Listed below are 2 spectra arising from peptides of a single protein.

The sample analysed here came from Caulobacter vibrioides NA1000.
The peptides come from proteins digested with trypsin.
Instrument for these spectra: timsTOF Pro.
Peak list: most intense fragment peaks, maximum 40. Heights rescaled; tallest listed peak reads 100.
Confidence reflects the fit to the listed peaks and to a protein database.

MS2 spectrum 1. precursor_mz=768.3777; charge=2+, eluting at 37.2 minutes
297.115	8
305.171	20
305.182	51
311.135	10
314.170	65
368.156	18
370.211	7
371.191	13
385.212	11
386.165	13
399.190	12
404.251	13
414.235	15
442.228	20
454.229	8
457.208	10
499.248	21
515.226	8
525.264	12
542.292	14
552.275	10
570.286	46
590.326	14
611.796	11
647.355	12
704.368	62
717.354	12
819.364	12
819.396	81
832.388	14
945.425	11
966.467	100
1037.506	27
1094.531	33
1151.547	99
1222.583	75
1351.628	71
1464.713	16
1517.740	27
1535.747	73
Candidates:
* ALEAGGAFDGGWVASK 99%
Peak identities: y3 = 305.182, b3 = 314.170, int LEAG = 371.191, b4 = 385.212, y4 = 404.251, a5 = 414.235, b5 = 442.228, b6 = 499.248, a7 = 542.292, b7-H2O = 552.275, b7 = 570.286, y5 = 590.326, y13²⁺ = 611.796, y6 = 647.355, y7 = 704.368, b8 = 717.354, y8 = 819.396, b9 = 832.388, y9 = 966.467, y10 = 1037.506, y11 = 1094.531, y12 = 1151.547, y13 = 1222.583, y14 = 1351.628, y15 = 1464.713, precursor = 1535.747

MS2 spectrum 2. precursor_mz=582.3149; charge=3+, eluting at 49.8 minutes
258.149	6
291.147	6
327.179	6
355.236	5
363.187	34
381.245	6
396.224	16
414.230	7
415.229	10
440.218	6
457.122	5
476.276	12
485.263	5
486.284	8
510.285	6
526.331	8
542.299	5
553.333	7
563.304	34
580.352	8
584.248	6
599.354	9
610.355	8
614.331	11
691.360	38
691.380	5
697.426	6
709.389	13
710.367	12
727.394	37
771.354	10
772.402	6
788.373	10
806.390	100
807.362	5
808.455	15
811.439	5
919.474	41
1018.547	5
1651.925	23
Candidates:
* LAQTLAEVIDQSISEK 99%
Peak identities: y2-H2O = 258.149, y3 = 363.187, b4-H2O = 396.224, b4 = 414.230, y4 = 476.276, b5-NH3 = 510.285, y5 = 563.304, b6-H2O = 580.352, y6 = 691.360, b7-H2O = 709.389, b7-NH3 = 710.367, b7 = 727.394, y14-NH3²⁺ = 772.402, y7-H2O = 788.373, y7 = 806.390, b8-H2O = 808.455, y8 = 919.474, y9 = 1018.547

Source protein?
Glutamate dehydrogenase/leucine dehydrogenase (CCNA_02164, A0A0H3CBC2).

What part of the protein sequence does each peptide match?
ALEAGGAFDGGWVASK (299-314), LAQTLAEVIDQSISEK (318-333).

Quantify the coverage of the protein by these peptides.
32 of 353 residues; coverage 9%.